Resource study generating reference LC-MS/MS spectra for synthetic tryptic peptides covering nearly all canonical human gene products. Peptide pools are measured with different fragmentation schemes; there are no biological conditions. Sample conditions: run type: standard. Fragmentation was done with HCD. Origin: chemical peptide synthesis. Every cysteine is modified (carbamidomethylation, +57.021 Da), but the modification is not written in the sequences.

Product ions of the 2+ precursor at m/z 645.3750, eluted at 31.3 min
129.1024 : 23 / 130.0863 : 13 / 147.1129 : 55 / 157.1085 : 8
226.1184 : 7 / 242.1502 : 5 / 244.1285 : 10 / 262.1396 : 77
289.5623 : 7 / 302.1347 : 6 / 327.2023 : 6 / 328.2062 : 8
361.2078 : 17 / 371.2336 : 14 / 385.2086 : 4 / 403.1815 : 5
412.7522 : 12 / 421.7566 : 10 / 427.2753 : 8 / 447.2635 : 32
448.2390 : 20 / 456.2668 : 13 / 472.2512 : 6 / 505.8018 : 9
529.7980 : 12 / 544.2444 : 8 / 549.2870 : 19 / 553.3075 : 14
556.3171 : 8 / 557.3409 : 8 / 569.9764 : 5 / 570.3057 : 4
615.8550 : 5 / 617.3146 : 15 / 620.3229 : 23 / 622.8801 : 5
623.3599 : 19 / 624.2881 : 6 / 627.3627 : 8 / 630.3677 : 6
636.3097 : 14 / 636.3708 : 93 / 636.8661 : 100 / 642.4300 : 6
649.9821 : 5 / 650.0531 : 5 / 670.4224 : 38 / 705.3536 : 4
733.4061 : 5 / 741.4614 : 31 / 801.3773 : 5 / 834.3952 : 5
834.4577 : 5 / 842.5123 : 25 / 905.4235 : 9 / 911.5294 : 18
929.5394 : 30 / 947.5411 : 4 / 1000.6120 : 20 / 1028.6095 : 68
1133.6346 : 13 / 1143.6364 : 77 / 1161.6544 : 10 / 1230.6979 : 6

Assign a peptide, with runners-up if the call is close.
RSVITIATSVDK [99%]

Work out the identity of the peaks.
147.1129 = y1, 262.1396 = y2, 361.2078 = y3, 448.2390 = y4, 549.2870 = y5, 620.3229 = y6, 733.4061 = y7, 834.4577 = y8, 947.5411 = y9, 1133.6346 = y11, 557.3409 = b5, 670.4224 = b6, 741.4614 = b7, 371.2336 = b7++, 842.5123 = b8, 421.7566 = b8++, 929.5394 = b9, 1028.6095 = b10, 1143.6364 = b11, 129.1024 = y1-H2O, 130.0863 = y1-NH3, 244.1285 = y2-H2O, 327.2023 = b6-NH3++, 412.7522 = b8-H2O++, 911.5294 = b9-H2O, 456.2668 = b9-H2O++, 505.8018 = b10-H2O++, 642.4300 = a6, 1000.6120 = a10, 636.3708 = parent-H2O++, 636.8661 = parent-NH3++, 302.1347 = SVD internal, 403.1815 = TSVD internal

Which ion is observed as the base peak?
The peak at m/z 636.8661 is parent-NH3++: the whole peptide after loss of ammonia.

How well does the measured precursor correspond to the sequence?
We calculate m/z 645.3748, so the error is +0.3 ppm.

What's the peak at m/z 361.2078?
The peak at m/z 361.2078 belongs to y3, i.e. the last 3 residues (VDK), charge 1+.